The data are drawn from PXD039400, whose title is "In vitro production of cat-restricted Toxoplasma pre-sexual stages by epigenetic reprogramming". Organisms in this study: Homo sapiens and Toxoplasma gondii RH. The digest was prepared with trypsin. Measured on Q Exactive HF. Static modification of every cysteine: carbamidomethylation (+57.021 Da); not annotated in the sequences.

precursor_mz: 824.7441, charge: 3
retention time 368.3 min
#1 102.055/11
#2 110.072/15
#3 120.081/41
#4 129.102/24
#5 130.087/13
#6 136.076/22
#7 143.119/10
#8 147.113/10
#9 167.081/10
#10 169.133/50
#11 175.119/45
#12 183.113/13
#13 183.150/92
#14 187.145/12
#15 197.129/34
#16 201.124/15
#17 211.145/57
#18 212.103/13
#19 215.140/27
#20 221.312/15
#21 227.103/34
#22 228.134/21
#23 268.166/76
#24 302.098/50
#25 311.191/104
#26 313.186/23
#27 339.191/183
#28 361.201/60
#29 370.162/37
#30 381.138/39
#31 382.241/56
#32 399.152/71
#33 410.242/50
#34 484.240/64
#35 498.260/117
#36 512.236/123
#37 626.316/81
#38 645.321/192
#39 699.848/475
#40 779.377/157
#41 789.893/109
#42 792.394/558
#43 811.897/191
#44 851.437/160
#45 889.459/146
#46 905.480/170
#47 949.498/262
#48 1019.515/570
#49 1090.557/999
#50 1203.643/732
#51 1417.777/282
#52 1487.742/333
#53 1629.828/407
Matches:
- N[Deamidated]GEPIPVAAASNM[Oxidation]LANIFFHWR | 98%
Chemical formula: C113H166N30O31S
Precursor error: +2.0 ppm
Share of listed intensity explained: 66%
Backbone bonds with an ion: 13 of 21
Species: Toxoplasma gondii
Precursor neutral mass: 2471.210 Da
Residues whose order the peaks leave open: N1-E3, P6-A9, A10-M13
Peak annotations: 175.119 is y1, 361.201 is y2, 498.260 is y3, 645.321 is y4, 792.394 is y5, 905.480 is y6, 1019.515 is y7, 1090.557 is y8, 1203.643 is y9, 811.897 is y13++, 302.098 is b3, 399.152 is b4, 512.236 is b5, 1629.828 is y14-CH4SO, 381.138 is b4-H2O, 484.240 is a5, 169.133 is internal PV-CO, 183.150 is internal PI-CO, 197.129 is internal PV, 211.145 is internal PI, 227.103 is internal EP, 228.134 is internal NI, 268.166 is internal PVA, 313.186 is internal VAAA, 410.242 is internal PVAAA, 102.055 is immonium E, 110.072 is immonium H, 120.081 is immonium F